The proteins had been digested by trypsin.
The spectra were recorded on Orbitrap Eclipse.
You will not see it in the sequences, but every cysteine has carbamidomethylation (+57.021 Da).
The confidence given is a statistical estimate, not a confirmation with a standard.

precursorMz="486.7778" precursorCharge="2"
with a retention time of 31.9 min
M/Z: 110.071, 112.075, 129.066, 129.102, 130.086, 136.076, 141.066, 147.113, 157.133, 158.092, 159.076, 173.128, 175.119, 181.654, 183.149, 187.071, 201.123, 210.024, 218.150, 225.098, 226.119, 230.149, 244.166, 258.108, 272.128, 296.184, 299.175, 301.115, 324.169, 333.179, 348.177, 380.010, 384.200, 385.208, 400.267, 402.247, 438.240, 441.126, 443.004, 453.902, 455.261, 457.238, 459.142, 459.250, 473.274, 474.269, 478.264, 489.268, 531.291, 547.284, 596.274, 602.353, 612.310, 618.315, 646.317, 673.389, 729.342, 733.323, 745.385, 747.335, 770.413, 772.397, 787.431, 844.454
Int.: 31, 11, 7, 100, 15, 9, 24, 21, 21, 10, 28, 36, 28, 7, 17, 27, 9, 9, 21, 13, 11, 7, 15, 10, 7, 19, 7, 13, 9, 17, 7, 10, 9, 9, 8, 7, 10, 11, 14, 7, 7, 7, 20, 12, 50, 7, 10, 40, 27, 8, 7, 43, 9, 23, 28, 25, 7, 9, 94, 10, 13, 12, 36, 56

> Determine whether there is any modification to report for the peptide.
No.

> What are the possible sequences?
#1 KVVDELNR | firm

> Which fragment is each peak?
158.092 [y_1-NH3], 175.119 [y_1], 402.247 [y_3], 478.264 [p-NH3^2], 531.291 [y_4], 646.317 [y_5], 745.385 [y_6], 844.454 [y_7]